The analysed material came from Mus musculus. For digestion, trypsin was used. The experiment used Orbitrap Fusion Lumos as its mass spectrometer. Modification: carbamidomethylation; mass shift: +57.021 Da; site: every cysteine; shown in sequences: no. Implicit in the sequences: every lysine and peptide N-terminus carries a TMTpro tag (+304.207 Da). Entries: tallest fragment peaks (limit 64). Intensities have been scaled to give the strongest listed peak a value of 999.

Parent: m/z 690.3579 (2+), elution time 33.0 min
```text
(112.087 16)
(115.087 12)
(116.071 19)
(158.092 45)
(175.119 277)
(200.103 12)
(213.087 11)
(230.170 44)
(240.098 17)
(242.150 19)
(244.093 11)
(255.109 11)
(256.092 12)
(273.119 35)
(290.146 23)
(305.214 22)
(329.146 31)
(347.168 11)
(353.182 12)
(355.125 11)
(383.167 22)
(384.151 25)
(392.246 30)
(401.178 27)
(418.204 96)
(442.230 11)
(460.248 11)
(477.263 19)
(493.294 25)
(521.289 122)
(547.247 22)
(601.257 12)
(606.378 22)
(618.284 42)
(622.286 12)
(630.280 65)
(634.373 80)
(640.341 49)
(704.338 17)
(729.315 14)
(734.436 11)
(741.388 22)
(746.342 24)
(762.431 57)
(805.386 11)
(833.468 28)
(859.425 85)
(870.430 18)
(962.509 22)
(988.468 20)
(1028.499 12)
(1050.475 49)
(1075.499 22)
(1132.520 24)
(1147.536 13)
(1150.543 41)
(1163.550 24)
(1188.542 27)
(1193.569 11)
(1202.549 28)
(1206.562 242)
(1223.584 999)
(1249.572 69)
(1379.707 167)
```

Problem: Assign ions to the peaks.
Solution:
mz,ion
175.119,y1
290.146,y2
418.204,y3
547.247,y4
618.284,y5
746.342,y6
859.425,y7
988.468,y8
392.246,b1
521.289,b2
634.373,b3
762.431,b4
833.468,b5
962.509,b6
158.092,y1-NH3
273.119,y2-NH3
401.178,y3-NH3
601.257,y5-NH3
729.315,y6-NH3
493.294,a2
606.378,a3
734.436,a4
1379.707,precursor
329.146,internal QAE
442.230,internal EIQA
112.087,R-NH3 immonium
305.214,whole tag

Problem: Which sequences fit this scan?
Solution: SEIQAEQDR
Match probability: 99%

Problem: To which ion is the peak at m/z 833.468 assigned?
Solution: m/z 833.468 represents b5, namely the first 5 residues (SEIQA), charge 1+.

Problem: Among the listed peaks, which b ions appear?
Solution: b1, b2, b3, b4, b5 and b6.

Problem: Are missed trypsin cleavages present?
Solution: No missed cleavages.

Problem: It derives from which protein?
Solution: MICOS complex subunit Mic60 (Immt, Q8CAQ8), residues 457 to 465.